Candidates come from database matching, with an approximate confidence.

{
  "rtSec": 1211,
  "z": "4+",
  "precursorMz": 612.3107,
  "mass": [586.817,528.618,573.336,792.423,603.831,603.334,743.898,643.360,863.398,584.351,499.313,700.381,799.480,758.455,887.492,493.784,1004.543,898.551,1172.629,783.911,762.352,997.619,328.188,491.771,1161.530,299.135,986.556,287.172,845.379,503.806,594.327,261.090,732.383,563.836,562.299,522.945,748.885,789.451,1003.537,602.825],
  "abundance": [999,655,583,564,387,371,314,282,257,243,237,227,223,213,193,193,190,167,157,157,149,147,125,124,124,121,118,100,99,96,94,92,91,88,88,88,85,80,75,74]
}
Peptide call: LKEMMETPSNIGEVEGKPVTTR
Estimated confidence: high, 90%
Alternatives: nothing close
Mods: none | Intensity explained: 64% | Backbone bonds with an ion: 10 of 21 | Order not shown by the fragments: L1-E6, G12-E13, G16-K17, P18-R22
Labelled peaks: 573.336 [y5]; 287.172 [y5^2]; 758.455 [y7]; 887.492 [y8]; 986.556 [y9]; 493.784 [y9^2]; 1172.629 [y11]; 586.817 [y11^2]; 643.360 [y12^2]; 700.381 [y13^2]; 743.898 [y14^2]; 792.423 [y15^2]; 528.618 [y15^3]; 562.299 [y16^3]; 762.352 [b6]; 863.398 [b7]; 1161.530 [b10]; 783.911 [y15-NH3^2]; 261.090 [internal EM]; 299.135 [internal PSN]

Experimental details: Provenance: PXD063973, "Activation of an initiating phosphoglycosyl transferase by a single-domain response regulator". Source species: Myxococcus xanthus DK 1622. Sample details: strain: DK1622 background; material: cells. For digestion, trypsin was used. The mass spectrometer used was Orbitrap Exploris 480, with HCD as the fragmentation method.